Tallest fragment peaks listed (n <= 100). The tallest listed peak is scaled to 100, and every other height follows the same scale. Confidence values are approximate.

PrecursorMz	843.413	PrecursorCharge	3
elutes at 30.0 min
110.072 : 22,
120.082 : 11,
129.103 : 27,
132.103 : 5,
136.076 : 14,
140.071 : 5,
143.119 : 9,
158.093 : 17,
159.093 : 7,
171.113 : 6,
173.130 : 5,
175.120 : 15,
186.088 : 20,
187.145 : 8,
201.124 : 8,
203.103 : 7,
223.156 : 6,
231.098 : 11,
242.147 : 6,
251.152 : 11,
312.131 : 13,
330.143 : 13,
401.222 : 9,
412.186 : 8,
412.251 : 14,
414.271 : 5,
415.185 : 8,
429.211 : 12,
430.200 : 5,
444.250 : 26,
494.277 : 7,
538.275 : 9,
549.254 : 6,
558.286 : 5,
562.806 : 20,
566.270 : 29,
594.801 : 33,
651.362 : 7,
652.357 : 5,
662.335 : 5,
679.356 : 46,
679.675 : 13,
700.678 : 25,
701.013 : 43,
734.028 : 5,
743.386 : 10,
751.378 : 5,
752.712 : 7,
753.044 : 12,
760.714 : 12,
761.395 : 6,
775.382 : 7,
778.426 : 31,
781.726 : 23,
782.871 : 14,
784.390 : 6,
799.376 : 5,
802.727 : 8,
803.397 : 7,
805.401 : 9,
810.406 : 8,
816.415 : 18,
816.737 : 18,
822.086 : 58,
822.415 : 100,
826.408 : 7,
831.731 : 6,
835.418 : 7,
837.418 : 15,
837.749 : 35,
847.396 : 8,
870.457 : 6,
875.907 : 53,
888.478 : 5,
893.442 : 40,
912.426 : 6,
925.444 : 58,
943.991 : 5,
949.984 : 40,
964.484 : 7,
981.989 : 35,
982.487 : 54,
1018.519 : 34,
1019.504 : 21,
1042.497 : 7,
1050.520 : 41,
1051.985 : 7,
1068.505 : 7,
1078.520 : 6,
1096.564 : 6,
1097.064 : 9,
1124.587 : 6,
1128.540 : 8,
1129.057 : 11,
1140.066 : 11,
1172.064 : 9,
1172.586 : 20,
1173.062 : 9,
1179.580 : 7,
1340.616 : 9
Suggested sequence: NASGVHLVGEFNDWDVAAAPM[+15.9949]RR
Match probability: 99%
PTMs: oxidation on M21
Theoretical neutral mass: 2527.2026 Da
Intensity explained: 64%
Cleavages seen: 13 of 22
Neutral mass: 2527.217 Da
Order taken from the database: F11-D13, W14-D15, V16-R22
Labelled peaks:
822.415  p-CH4SO+++ isotope
822.086  p-CH4SO+++
925.444  y16++
982.487  y17++ isotope
875.907  y15++
679.356  b7
1050.520  y18++
949.984  y17-CH4SO++
893.442  y16-CH4SO++
981.989  y17++
837.749  p-H2O+++ isotope
1018.519  y18-CH4SO++
594.801  y10++
778.426  b8
566.270  b6
444.250  y8++
110.072  Imm-H
562.806  y10-CH4SO++
186.088  b2
158.093  a2
175.120  y1
837.418  p-H2O+++
412.251  y8-CH4SO++
782.871  y13++
312.131  b4-H2O
330.143  b4
753.044  y20+++ isotope
429.211  b5
120.082  Imm-F
805.401  y22+++
1172.064  y21++
1340.616  b13
538.275  a6
847.396  y14++
412.186  b5-NH3
964.484  b10
651.362  a7
159.093  Imm-W
752.712  y20+++
870.457  y8-NH3
761.395  b8-NH3
558.286  y4-NH3
662.335  b7-NH3

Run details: Recorded for this sample: material: cells; genotype: wild type; treatment: electron donor: methanol; dose: 20 mM; medium: sulfate basal medium with cobalt and vitamin B12; time: mid-exponential phase. Proteolytic enzyme: trypsin. Fragmentation: HCD; instrument: Orbitrap Exploris 480.